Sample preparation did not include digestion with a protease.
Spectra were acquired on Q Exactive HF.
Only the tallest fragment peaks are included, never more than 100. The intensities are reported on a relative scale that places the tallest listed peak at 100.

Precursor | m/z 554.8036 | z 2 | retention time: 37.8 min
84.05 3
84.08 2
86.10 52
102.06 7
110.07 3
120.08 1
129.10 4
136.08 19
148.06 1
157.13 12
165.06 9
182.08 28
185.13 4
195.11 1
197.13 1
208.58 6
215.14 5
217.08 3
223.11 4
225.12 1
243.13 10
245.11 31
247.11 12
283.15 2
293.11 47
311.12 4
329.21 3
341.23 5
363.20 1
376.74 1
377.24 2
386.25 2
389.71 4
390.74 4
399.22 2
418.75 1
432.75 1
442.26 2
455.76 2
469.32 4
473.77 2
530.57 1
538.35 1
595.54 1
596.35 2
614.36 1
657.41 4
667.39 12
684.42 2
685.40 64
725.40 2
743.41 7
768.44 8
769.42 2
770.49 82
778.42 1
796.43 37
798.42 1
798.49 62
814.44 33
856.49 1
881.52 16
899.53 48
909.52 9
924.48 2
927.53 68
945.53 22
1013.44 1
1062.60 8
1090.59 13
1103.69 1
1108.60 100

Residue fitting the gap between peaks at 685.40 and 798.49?
The two peaks differ by 113.09; this matches leucine or isoleucine (L/I), residue mass 113.08.

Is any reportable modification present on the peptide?
No modification to report.

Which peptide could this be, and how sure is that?
1. ALRKSEIEY, 99%

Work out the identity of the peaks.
{"84.05": "E-H2O immonium", "84.08": "K-NH3 immonium", "86.10": "L/I immonium", "102.06": "E immonium", "136.08": "Y immonium", "157.13": "a(2)", "182.08": "y(1)", "185.13": "b(2)", "215.14": "int. EI-CO", "217.08": "int. SE", "225.12": "int. EI-H2O", "243.13": "int. EI", "293.11": "y(2)-H2O", "311.12": "y(2)", "341.23": "b(3)", "390.74": "b(7)-H2O++", "455.76": "b(8)-NH3++", "469.32": "b(4)", "538.35": "b(5)-H2O", "657.41": "a(6)", "667.39": "b(6)-H2O", "685.40": "b(6)", "770.49": "a(7)", "798.49": "b(7)", "899.53": "a(8)", "909.52": "b(8)-H2O", "924.48": "y(7)", "927.53": "b(8)", "1108.60": "precursor"}

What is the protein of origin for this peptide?
Large ribosomal subunit protein eL30 (RPL30, P62888), residues 54 to 62.

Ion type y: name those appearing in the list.
y1, y2 and y7.